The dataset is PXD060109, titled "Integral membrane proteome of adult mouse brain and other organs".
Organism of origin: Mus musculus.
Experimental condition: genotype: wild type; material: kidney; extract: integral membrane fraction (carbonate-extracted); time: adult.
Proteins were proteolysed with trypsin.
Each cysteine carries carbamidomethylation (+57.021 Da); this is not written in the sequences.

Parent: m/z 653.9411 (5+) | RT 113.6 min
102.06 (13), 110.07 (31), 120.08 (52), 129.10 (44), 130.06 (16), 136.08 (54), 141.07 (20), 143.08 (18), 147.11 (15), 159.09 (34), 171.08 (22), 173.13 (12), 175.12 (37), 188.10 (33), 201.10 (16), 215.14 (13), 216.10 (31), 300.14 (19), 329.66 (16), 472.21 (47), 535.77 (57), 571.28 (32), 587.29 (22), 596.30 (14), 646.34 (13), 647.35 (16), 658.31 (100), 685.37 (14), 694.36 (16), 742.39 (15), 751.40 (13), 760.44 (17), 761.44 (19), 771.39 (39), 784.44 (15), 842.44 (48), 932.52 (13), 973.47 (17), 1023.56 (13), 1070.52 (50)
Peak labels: y1 (175.12); y3 (472.21); y4 (571.28); y5 (658.31); y5^2 (329.66); y6 (771.39); y7 (842.44); y8 (973.47); y9 (1070.52); y9^2 (535.77); b2 (216.10); b11^2 (596.30); b11-H2O^2 (587.29); b13-H2O^2 (694.36); b14-NH3^2 (751.40); a2 (188.10); int(LT) (215.14); int(PMA) (300.14); Imm-H (110.07); Imm-Y (136.08); Imm-W (159.09)
Likeliest peptide: NTSSNRPLSPHLTIYKWSLPMALSVCHR (very likely)
Molecular formula: C144H229N43O40S2 | Calculated mass: 3264.6648 Da | Precursor mass error: +1.3 ppm | Intensity explained: 67% | Bonds covered: 10 of 27 | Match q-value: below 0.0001 | Protein match: Succinate dehydrogenase cytochrome b560 subunit, mitochondrial (Sdhc, Q9CZB0) | Residues: 45-72 | Observed mass: 3264.669 Da | Stretches of unproven order: N1-T2, S3-H11, L12-L19, C26-H27